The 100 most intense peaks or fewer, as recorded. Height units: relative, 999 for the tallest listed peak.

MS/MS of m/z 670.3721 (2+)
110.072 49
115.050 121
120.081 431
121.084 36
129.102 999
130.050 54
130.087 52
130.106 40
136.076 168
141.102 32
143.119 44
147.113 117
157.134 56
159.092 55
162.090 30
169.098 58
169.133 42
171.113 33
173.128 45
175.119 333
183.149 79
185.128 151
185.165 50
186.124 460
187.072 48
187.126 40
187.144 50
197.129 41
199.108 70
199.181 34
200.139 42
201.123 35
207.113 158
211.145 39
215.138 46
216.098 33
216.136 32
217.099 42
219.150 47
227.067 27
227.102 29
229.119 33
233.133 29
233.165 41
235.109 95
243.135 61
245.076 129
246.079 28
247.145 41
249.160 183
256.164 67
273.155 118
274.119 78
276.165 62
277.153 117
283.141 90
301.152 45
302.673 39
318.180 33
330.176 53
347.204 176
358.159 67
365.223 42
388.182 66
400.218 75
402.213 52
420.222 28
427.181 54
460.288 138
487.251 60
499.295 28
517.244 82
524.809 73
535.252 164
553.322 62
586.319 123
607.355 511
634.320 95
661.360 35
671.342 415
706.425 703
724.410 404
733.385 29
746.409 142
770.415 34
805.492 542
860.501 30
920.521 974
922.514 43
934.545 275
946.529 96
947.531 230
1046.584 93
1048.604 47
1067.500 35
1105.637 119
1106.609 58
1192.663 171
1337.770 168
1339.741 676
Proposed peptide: FSGKDVVFIATR, probability 0.99
PTMs: none
Molecular formula: C62H98N16O17
Calculated monoisotopic mass: 1338.7296 Da
Precursor mass error: +0.0 ppm
Intensity explained: 54%
Cleavages seen: 11 of 11
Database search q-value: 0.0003
Order not shown by the fragments: none
Explained peaks:
120.081  Imm-F
121.084  Imm-F isotope
157.134  internal-IA-CO
175.119  y1
185.128  internal-IA
186.124  internal-GK
187.126  internal-GK isotope
207.113  a2
217.099  b2-H2O
219.150  internal-VF-CO
235.109  b2
247.145  internal-VF
273.155  internal-SGK
274.119  b3-H2O
276.165  y2
301.152  internal-GKD
330.176  y3-NH3
347.204  y3
388.182  internal-SGKD
400.218  internal-GKDV
402.213  b4-H2O
420.222  b4
460.288  y4
517.244  b5-H2O
524.809  y9++
535.252  b5
553.322  y10++
607.355  y5
634.320  b6
661.360  p-H2O++
706.425  y6
733.385  b7
805.492  y7
920.521  y8
1105.637  y10
1192.663  y11
1339.741  p

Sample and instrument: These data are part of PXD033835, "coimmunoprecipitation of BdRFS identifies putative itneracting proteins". Species sampled: Brachypodium distachyon. Experimental condition: material: leaf; health: healthy; extract: co-immunoprecipitation eluate, in-gel trypsin digest. The proteins were cleaved with trypsin. Instrument for these spectra: Q Exactive HF. The software merged each recognised isotope cluster into one peak at charge 1.